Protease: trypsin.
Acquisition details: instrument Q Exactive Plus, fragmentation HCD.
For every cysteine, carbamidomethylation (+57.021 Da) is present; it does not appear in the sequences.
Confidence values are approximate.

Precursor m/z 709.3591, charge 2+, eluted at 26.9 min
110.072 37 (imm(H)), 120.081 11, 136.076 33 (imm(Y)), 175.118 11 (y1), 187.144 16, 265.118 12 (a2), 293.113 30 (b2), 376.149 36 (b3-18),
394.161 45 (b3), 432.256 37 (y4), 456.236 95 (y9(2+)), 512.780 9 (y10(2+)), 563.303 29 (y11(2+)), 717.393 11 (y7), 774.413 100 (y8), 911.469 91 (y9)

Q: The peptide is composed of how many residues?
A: 13 amino acid residues.

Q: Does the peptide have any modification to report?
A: Modifications to report: none.

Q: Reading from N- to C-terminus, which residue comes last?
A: Arginine, written R.

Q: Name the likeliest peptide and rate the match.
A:
1) YETIHGGLDSIGR | 0.99

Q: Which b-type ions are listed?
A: b2 and b3.